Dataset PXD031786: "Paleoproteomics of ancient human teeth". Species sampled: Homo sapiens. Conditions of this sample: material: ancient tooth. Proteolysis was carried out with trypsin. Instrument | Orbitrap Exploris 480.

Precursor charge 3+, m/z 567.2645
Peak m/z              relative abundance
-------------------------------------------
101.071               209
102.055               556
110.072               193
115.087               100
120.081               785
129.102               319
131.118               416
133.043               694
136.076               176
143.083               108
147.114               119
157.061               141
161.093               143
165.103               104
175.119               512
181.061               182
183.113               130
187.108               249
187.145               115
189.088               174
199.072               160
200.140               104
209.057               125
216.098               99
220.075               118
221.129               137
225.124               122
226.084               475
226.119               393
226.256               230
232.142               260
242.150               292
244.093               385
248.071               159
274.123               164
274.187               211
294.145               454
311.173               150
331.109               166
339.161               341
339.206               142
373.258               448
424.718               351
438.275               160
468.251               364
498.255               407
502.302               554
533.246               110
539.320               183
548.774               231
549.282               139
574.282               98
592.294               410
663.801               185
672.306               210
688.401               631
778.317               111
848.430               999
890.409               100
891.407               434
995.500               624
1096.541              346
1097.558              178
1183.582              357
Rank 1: ENLC[+57.0215]STFC[+57.0215]K[+58.0055]EVVR
Conf.: 75%
Observed mass: 1698.772 Da
Peak labels: 102.06: a1, 120.08: imm. F, 133.04: imm. C(cam), 161.09: internal-ST-CO, 175.12: y1, 189.09: internal-ST, 216.10: a2, 220.08: internal-C[+57.0215]S-CO, 226.08: b2-H2O, 244.09: b2, 248.07: internal-C[+57.0215]S, 274.12: internal-LC[+57.0215], 274.19: y2, 339.16: b3-H2O, 373.26: y3, 424.72: y6 2+, 498.26: y7 2+, 502.30: y4, 548.77: y8 2+, 592.29: y9 2+, 663.80: y10-NH3 2+, 672.31: y10 2+, 688.40: y5, 848.43: y6, 995.50: y7, 1096.54: y8, 1183.58: y9